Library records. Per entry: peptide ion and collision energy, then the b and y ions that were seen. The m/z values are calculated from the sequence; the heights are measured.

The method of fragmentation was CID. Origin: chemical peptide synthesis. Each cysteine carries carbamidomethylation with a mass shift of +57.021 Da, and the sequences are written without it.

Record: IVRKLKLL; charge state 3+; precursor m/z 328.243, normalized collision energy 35
132.102/20 (y1+)
185.134/30 (b3++)
213.160/10 (b2+)
245.186/10 (y2+)
305.724/20 (b5++)
307.734/20 (y5++)
369.771/100 (b6++)
373.281/10 (y3+)
385.784/110 (y6++)
426.313/130 (b7++)
435.318/1000 (y7++)
486.365/10 (y4+)

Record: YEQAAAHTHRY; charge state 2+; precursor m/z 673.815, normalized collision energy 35
293.113/207 (b2+)
338.182/305 (y2+)
357.178/49 (y5++)
392.696/24 (y6++)
421.172/232 (b3+)
428.215/110 (y7++)
436.698/24 (b8++)
463.733/85 (y8++)
475.241/585 (y3+)
492.209/183 (b4+)
505.228/12 (b9++)
527.763/622 (y9++)
563.246/159 (b5+)
576.289/695 (y4+)
583.279/1000 (b10++)
592.284/829 (y10++)
634.283/195 (b6+)
713.348/1000 (y5+)
771.342/366 (b7+)
784.385/915 (y6+)
855.422/756 (y7+)
872.390/305 (b8+)
926.459/476 (y8+)
1009.449/195 (b9+)
1054.518/183 (y9+)

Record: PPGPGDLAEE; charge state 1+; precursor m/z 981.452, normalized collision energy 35
406.208/90 (b5+)
461.224/30 (y4+)
521.235/470 (b6+)
576.251/20 (y5+)
634.320/80 (b7+)
705.357/100 (b8+)
730.325/170 (y7+)
787.347/1000 (y8+)
834.399/540 (b9+)
884.400/590 (y9+)

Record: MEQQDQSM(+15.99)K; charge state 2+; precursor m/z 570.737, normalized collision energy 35
261.090/692 (b2+)
294.148/77 (y2+)
312.637/154 (y5++)
376.666/231 (y6++)
381.180/692 (y3+)
389.149/308 (b3+)
440.695/923 (y7++)
505.216/692 (y8++)
509.239/1000 (y4+)
517.208/615 (b4+)
624.266/769 (y5+)
632.234/461 (b5+)
752.324/923 (y6+)
760.293/231 (b6+)
880.383/1000 (y7+)
994.360/461 (b8+)
1009.425/308 (y8+)

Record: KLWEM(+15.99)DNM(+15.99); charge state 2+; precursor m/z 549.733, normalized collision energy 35
166.053/167 (y1+)
242.186/333 (b2+)
280.096/167 (y2+)
395.123/333 (y3+)
410.189/222 (b6++)
428.266/1000 (b3+)
467.210/278 (b7++)
557.308/278 (b4+)
671.201/666 (y5+)
704.344/500 (b5+)
819.371/333 (b6+)
857.280/444 (y6+)
933.413/778 (b7+)